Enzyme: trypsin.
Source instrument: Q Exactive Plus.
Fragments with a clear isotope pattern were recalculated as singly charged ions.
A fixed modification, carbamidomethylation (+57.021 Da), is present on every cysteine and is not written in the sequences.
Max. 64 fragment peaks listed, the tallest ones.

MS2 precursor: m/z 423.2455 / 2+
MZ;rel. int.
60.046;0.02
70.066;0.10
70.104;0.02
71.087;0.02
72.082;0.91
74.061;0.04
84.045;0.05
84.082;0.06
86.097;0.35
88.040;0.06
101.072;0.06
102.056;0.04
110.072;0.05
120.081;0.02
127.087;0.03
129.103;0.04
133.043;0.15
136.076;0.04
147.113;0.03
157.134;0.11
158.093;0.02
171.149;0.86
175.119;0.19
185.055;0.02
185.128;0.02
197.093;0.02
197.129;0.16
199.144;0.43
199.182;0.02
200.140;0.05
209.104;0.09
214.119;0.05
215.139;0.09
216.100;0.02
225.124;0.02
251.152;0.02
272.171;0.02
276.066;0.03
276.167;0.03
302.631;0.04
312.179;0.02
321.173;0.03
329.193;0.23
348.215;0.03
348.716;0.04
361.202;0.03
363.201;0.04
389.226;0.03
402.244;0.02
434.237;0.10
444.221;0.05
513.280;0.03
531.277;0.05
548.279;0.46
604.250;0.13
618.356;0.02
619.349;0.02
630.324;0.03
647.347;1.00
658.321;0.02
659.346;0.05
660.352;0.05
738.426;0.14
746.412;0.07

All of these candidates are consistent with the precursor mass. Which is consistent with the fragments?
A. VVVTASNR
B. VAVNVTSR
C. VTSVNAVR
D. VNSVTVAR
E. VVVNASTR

E fits best.

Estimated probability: 99%
Fragment annotation: imm(S) = 60.046, imm(V) = 72.082, imm(T) = 74.061, y1-NH3 = 158.093, a2 = 171.149, y1 = 175.119, b2 = 199.144, int(VN) = 214.119, y2 = 276.167, y3 = 363.201, y4 = 434.237, y5 = 548.279, y6-NH3 = 630.324, y6 = 647.347, y7 = 746.412